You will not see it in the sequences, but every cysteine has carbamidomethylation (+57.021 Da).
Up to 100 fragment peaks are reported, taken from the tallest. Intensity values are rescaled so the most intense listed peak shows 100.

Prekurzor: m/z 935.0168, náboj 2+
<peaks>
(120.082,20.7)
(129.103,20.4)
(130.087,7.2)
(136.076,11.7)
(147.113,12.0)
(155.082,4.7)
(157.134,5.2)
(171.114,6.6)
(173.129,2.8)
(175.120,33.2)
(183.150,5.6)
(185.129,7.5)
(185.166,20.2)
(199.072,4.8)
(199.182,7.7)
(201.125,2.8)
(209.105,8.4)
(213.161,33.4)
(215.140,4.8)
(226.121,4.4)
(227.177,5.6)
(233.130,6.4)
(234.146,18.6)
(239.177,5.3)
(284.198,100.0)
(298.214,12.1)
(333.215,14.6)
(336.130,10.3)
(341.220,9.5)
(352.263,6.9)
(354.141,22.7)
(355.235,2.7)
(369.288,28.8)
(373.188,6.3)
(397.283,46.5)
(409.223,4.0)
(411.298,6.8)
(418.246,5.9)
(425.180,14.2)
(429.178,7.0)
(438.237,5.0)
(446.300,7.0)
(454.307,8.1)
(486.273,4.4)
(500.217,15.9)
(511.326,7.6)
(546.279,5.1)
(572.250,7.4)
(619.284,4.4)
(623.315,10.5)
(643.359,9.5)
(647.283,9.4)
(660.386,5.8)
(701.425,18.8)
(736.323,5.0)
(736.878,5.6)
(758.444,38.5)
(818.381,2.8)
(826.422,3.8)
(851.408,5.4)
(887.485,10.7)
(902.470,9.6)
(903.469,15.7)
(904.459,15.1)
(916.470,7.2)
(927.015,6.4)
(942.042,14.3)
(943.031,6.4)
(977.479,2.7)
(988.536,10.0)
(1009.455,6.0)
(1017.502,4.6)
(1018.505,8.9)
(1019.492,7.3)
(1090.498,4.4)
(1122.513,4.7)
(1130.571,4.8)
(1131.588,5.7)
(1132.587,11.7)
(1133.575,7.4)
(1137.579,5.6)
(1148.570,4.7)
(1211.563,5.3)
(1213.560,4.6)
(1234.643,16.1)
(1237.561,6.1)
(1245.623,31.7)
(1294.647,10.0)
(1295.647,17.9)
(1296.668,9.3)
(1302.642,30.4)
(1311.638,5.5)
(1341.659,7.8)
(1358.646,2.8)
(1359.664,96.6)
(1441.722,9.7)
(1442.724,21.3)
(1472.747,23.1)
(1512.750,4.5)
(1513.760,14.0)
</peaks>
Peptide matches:
1. IVALIGGPCTEGPGTIVSK (confidence 0.99)
Mods: only the fixed ones
Elemental formula: C82H141N21O26S
Calculated monoisotopic mass: 1868.0077 Da
Precursor mass error: +6.0 ppm
Matched intensity: 54%
Observed mass: 1868.019 Da
Order not shown by the fragments: I1-V2, P13-T15
Fragment ions: 284.198 -> b3 | 1359.664 -> y14 | 397.283 -> b4 | 758.444 -> y8 | 213.161 -> b2 | 1245.623 -> y12 | 1302.642 -> y13 | 369.288 -> a4 | 1472.747 -> y15 | 129.103 -> y1-18 | 185.166 -> a2 | 701.425 -> y7 | 234.146 -> y2 | 333.215 -> y3 | 298.214 -> ALI internal | 147.113 -> y1 | 887.485 -> y9 | 623.315 -> y12(2+) | 988.536 -> y10 | 341.220 -> LIGG internal | 1341.659 -> y14-18 | 199.182 -> LI-28 internal | 185.129 -> AL internal | 130.087 -> y1-17 | 446.300 -> y4 | 171.114 -> VA internal | 227.177 -> LI internal | 736.878 -> y15(2+) | 157.134 -> AL-28 internal | 215.140 -> TI internal | 155.082 -> GP internal | 1148.570 -> y11 | 355.235 -> ALIG internal

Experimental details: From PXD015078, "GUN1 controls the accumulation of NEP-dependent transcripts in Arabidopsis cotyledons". The analysed material came from Arabidopsis thaliana. Sample details: strain: Col-0; genotype: wild type; material: seedlings (cotyledons); treatment: none (no lincomycin); time: 6 days after sowing; extract: soluble protein fraction. Enzymatic digestion was performed using trypsin. The instrument was Q Exactive.